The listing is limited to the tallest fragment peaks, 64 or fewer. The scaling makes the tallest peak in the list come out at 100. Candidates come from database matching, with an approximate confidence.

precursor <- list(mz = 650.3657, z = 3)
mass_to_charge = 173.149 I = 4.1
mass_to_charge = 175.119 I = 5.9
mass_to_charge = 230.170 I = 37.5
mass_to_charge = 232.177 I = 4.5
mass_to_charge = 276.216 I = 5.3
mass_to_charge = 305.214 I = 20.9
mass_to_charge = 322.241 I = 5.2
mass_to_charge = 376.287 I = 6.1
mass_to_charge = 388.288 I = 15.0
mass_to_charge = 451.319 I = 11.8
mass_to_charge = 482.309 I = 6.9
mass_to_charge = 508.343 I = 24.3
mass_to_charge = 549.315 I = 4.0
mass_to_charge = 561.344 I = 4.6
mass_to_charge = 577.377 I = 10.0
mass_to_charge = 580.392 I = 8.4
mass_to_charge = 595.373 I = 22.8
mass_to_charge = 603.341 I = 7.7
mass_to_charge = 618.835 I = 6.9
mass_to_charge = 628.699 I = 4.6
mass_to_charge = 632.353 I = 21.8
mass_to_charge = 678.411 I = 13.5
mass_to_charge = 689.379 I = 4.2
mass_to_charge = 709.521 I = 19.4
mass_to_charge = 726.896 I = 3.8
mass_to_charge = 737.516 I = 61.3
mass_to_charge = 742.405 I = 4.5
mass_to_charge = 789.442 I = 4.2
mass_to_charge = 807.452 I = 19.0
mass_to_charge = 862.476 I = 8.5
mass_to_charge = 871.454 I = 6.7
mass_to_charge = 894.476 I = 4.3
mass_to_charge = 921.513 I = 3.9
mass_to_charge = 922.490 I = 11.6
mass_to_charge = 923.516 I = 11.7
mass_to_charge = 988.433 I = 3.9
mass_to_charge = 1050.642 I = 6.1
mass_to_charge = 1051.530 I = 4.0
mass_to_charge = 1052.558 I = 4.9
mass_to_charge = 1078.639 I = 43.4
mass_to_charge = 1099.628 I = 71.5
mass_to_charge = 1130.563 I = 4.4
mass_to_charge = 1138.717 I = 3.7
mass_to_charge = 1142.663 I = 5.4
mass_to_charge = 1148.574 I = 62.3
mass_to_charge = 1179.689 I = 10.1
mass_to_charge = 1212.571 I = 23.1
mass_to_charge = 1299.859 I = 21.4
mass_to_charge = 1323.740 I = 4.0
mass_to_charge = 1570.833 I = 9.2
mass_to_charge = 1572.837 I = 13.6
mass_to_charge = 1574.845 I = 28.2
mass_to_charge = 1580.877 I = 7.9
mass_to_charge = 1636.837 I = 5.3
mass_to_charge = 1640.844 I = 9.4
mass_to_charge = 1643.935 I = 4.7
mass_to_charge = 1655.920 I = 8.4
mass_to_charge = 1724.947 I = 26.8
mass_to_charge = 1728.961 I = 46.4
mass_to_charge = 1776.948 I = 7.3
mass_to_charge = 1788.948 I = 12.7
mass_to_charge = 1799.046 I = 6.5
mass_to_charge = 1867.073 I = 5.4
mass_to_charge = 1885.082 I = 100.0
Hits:
- (tmtpro)-K(tmtpro)PEDEM(ox)SGK(tmtpro)	99%
Chemical formula: C65[13C]21H144N14[15N]6O27S
Monoisotopic mass: 1948.0757 Da
Matched intensity: 35%
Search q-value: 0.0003
Precursor neutral mass: 1948.075 Da
Assigned peaks: {"y_1": 451.319, "y_2": 508.343, "y_3": 595.373, "y_4": 742.405, "y_5": 871.454, "y_8": 1212.571, "b_1": 737.516, "b_3^2": 482.309, "b_4": 1078.639, "y_4-CH4SO": 678.411, "y_5-CH4SO": 807.452, "y_8-CH4SO": 1148.574, "a_1": 709.521, "a_4": 1050.642, "intact tag": 305.214}

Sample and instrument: Organism: Mus musculus. The sample: strain: C57BL/6J; genotype: wild type; mixed in run: ages 6, 15, 24 and 30 months. The protein sample was treated with trypsin for digestion. Spectrometer: Orbitrap Fusion Lumos.